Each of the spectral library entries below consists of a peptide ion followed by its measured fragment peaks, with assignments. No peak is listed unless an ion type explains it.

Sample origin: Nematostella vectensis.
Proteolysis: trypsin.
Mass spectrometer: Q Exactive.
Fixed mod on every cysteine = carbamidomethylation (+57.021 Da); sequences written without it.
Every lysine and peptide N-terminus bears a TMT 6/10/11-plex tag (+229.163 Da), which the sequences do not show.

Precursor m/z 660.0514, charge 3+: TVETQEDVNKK
230.169	94	tag ion
303.222	7	a1
331.217	24	b1
376.274	23	y1
402.290	5	a2
415.778	4	y3-NH3++
430.285	12	b2
559.327	21	b3
595.859	5	y6++
733.531	9	y2
847.573	18	y3
917.475	6	b6
946.642	73	y4
1032.498	27	b7
1061.665	20	y5
1131.568	4	b8
1190.720	4	y6
1318.767	100	y7
1419.814	16	y8
1530.845	4	y9-H2O
1548.858	15	y9
1574.874	5	a10
1602.865	5	b10
1647.923	16	y10
Confidence in the match: secure, 99%